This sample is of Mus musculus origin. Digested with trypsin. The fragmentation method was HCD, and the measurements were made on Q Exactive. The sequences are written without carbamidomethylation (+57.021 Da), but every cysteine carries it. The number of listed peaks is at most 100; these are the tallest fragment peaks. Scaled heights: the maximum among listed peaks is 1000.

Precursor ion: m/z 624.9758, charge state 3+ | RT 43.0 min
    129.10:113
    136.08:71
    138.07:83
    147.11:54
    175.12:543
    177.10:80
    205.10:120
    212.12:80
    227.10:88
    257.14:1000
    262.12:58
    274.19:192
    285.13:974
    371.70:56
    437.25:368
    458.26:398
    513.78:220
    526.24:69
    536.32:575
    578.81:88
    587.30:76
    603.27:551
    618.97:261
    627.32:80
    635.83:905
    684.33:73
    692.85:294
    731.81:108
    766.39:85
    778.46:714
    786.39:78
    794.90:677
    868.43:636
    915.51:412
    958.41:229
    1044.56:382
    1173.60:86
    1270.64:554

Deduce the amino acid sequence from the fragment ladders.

Neutral precursor mass: 1871.906 Da, from m/z 624.9758 at charge 3+.

The y series is read from the C-terminus and starts from water plus a proton (19.018):
y1 175.12: +156.10 = R
y2 274.19: +99.07 = V
y3 437.25: +163.06 = Y
y4 536.32: +99.07 = V
y? 778.46: +242.14 = possibly E + L/I, or K + N (order not shown)
y? 915.51: +137.05 = H
y? 1044.56: +129.05 = E
y? 1173.60: +129.04 = E
y? 1270.64: +97.04 = P
What remains between the final y ion and the whole peptide (MH+)? 602.27 = a gap, left open

With a proton (1.007) as the starting point, the b ladder from the N-terminus reads:
b2 285.13: +284.12 = possibly F + H (order not shown)
b? 603.27: +318.14 = a gap, left open
b? 958.41: +355.14 = a gap, left open

Result: <284.12><318.14>PEEH<242.14>VYVR, incomplete where a mass is shown.

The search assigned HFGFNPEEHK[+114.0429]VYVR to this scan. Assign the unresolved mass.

The gap of 284.12 is HF, calculated 284.127.
The gap of 318.14 is GFN, calculated 318.133.
The gap of 242.14 is K[+114.0429], calculated 242.138.
The whole peptide comes to 1871.907 Da, against 1871.906 measured.

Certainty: 0.99
Labelled peaks:
imm Y: 136.08
y1: 175.12
int FG-CO: 177.10
int FG: 205.10
int PE: 227.10
a2: 257.14
int FN: 262.12
y2: 274.19
b2: 285.13
y3: 437.25
y6²⁺: 458.26
y7-H2O²⁺: 513.78
y4: 536.32
y8²⁺: 587.30
b5: 603.27
precursor-H2O³⁺: 618.97
y9-NH3²⁺: 627.32
y9²⁺: 635.83
y10-NH3²⁺: 684.33
y10²⁺: 692.85
y11²⁺: 766.39
y5: 778.46
y12-NH3²⁺: 786.39
y12²⁺: 794.90
y13²⁺: 868.43
y6: 915.51
b8: 958.41
y7: 1044.56
y8: 1173.60
y9: 1270.64